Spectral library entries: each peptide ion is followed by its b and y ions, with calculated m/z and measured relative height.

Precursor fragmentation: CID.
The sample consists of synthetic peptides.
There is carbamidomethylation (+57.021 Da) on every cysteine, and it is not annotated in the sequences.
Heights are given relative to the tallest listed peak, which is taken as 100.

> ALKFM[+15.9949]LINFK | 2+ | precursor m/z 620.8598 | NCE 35
294.1812 7 y2
313.2234 4 b3
391.2175 5 y6 2+
408.2242 23 y3
460.2918 15 b4
521.3082 10 y4
528.7991 100 y8 2+
585.3412 12 y9 2+
607.3272 5 b5
634.3923 8 y5
720.4113 6 b6
781.4277 20 y6
833.4954 17 b7
928.4961 69 y7
947.5383 8 b8
1056.5911 12 y8
1094.6067 7 b9

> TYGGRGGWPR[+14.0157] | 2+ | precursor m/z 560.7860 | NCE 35
189.1346 26 y1
265.1183 14 b2
268.1348 2 b5 2+
286.1874 29 y2
322.1397 4 b3
325.1562 2 b7 2+
371.7090 9 y6 2+
379.1612 2 b4
400.2197 10 y7 2+
418.1959 5 b8 2+
428.7305 25 y8 2+
466.7223 29 b9 2+
472.2667 13 y3
510.2621 20 y9 2+
529.2881 74 y4
535.2623 35 b5
586.3096 81 y5
592.2838 3 b6
649.3052 10 b7
799.4322 1 y7
835.3846 100 b8
856.4537 3 y8
932.4373 35 b9

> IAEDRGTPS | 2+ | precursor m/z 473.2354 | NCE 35
185.1284 12 b2
203.1026 64 y2
304.1503 2 y3
314.1711 5 b3
372.1878 4 b7 2+
381.1748 5 y7 2+
416.6934 7 y8 2+
420.7141 10 b8 2+
429.1980 3 b4
517.2729 1 y5
585.2991 2 b5
632.2998 9 y6
743.3682 100 b7
761.3424 34 y7
832.3795 10 y8

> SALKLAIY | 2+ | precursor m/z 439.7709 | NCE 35
159.0764 11 b2
182.0812 51 y1
272.1605 4 b3
295.1652 10 y2
349.2340 3 b7 2+
360.7364 3 y6 2+
366.2024 1 y3
396.2549 4 y7 2+
400.2554 2 b4
479.2864 3 y4
513.3395 2 b5
584.3766 14 b6
607.3813 9 y5
697.4607 100 b7
720.4655 34 y6